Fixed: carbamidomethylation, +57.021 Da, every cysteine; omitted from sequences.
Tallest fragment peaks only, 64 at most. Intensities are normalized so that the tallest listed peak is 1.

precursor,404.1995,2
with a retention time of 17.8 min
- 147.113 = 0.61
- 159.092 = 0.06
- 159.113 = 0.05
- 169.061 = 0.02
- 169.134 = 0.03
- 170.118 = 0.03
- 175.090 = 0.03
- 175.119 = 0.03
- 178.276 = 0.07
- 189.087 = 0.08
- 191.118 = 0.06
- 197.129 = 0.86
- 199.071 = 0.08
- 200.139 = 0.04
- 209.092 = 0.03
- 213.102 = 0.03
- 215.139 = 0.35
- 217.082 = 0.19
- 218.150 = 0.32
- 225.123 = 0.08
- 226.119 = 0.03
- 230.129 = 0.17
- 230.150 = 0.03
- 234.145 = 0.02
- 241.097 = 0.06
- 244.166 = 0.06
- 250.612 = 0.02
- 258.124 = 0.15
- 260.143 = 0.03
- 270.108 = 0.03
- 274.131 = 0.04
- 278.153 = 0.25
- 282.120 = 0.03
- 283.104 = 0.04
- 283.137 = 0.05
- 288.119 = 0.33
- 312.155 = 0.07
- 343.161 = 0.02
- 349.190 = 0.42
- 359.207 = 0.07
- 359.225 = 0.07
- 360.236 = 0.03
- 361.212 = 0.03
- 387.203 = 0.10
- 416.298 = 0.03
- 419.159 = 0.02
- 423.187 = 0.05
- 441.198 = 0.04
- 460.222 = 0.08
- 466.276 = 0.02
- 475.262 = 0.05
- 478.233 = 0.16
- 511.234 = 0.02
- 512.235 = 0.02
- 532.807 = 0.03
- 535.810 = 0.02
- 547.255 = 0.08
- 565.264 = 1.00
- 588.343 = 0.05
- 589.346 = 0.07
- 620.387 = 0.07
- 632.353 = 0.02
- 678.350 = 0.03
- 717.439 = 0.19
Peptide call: EISEAMK - 0.99
Mods: none | Chemical formula: C33H58N8O13S | Theoretical neutral mass: 806.3844 Da | Error: +0.1 ppm | Intensity explained: 55% | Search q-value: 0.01 | Source protein: Kinetochore-associated protein NSL1 homolog (NSL1, Q96IY1) | Organism: Homo sapiens | Observed mass: 806.384 Da | Order taken from the database: none
Peaks accounted for:
147.113: y1
278.153: y2
349.190: y3
478.233: y4
565.264: y5
283.137: y5²⁺
678.350: y6
260.143: y2-H2O
460.222: y4-H2O
547.255: y5-H2O
274.131: y5-H2O²⁺
225.123: b2-H2O
312.155: b3-H2O
441.198: b4-H2O
512.235: b5-H2O
215.139: a2
189.087: SE-CO internal
199.071: SE-H2O internal
217.082: SE internal
270.108: SEA-H2O internal
288.119: SEA internal
419.159: SEAM internal

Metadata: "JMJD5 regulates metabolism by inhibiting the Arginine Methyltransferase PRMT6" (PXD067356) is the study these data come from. Species in the dataset: Homo sapiens and Mus musculus. The sample: genotype: JMJD5 catalytically dead mutant. Cleaved with trypsin. The spectra come from Orbitrap Fusion Lumos, and fragmentation was by HCD.